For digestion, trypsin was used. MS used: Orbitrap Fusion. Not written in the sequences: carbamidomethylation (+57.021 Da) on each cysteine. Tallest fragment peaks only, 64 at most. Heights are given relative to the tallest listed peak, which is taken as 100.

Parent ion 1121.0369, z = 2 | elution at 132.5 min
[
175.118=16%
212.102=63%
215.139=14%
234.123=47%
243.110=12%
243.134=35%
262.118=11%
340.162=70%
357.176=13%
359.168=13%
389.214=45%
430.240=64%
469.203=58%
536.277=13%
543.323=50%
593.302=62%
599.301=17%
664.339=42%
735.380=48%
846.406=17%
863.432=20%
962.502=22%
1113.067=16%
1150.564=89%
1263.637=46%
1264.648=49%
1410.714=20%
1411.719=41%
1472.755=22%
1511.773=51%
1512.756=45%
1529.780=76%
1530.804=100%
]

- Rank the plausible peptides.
  * NFPNQETFLGMVQAAGFGNAK | firm

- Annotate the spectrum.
  212.102: int PN, 234.123: a(2), 243.110: int NQ, 262.118: b(2), 340.162: int PNQ, 359.168: b(3), 389.214: y(4), 469.203: int PNQE, 536.277: y(5), 593.302: y(6), 664.339: y(7), 735.380: y(8), 846.406: y(9)-NH3, 863.432: y(9), 962.502: y(10), 1150.564: y(12), 1263.637: y(13), 1264.648: y(13)+i, 1410.714: y(14), 1511.773: y(15)

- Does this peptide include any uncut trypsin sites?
  Count: 0.

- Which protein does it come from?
  Ubiquinone/menaquinone biosynthesis C-methyltransferase UbiE (ubiE, Q5LWU0, Ruegeria pomeroyi), residues 220 to 240.

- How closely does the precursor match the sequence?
  m/z calculated: 1121.0415. Resulting error: -4.1 ppm.

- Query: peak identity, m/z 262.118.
  That's b(2) at m/z 262.118, in other words the first 2 residues (NF), charge 1+.